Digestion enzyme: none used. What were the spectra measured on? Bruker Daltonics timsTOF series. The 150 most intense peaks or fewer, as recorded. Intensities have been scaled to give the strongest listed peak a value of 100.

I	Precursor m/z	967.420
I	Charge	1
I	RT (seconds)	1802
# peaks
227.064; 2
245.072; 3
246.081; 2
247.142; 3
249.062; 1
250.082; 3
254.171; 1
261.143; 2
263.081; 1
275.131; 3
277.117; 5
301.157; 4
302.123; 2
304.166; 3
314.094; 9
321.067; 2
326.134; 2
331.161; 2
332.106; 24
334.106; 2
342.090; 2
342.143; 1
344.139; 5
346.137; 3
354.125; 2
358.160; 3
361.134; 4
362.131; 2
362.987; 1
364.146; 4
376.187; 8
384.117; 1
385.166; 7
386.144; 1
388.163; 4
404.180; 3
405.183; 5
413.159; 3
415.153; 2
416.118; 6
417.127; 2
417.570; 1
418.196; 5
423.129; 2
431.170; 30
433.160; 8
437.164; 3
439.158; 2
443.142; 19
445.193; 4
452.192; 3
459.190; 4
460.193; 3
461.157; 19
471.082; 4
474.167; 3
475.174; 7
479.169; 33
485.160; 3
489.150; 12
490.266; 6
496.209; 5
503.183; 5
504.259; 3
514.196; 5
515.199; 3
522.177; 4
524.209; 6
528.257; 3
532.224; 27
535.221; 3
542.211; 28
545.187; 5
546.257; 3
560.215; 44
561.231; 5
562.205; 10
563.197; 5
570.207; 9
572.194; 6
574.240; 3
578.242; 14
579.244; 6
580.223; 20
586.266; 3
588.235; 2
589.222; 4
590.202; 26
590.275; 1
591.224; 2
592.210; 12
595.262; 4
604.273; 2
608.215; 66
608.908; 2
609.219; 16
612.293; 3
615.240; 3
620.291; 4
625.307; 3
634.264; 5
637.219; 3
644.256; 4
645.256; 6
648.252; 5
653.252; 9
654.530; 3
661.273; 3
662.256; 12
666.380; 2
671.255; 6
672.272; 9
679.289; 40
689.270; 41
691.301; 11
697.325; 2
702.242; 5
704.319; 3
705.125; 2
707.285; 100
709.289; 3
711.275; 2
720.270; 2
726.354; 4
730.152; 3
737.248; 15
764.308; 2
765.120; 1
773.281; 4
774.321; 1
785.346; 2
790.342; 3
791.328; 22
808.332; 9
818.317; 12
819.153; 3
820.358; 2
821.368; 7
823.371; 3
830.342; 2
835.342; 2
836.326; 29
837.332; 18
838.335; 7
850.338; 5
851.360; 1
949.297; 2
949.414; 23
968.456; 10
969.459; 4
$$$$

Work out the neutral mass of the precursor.
Using (m/z − 1.00728) × 1, the mass is 966.413 Da.

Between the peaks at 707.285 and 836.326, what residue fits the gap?
Gap 129.041: glutamate (E), residue mass 129.043.

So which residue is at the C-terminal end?
Residue: leucine or isoleucine (L/I).

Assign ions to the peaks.
- 261.143: y2+
- 277.117: b2+
- 314.094: int ESD-H2O
- 326.134: int DEV-H2O
- 332.106: int ESD
- 344.139: int DEV
- 358.160: int EVE
- 364.146: b3+
- 431.170: int SDEV
- 461.157: b4-H2O+
- 479.169: b4+
- 580.223: a5+
- 586.266: y5-H2O+
- 590.202: b5-H2O+
- 604.273: y5+
- 608.215: b5+
- 609.219: b5+ iso1
- 679.289: a6+
- 689.270: b6-H2O+
- 691.301: y6+
- 707.285: b6+
- 808.332: a7+
- 818.317: b7-H2O+
- 820.358: y7+
- 836.326: b7+
- 837.332: b7+ iso1
- 838.335: b7+ iso2
- 949.414: precursor-H2O+

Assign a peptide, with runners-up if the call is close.
FESDEVEL (confident)

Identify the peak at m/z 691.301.
m/z 691.301: y6+, the last 6 residues (SDEVEL), charge 1+.

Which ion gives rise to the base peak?
The peak at m/z 707.285 belongs to b6+, i.e. the first 6 residues (FESDEV), charge 1+.

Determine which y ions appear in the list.
y2, y5, y6 and y7.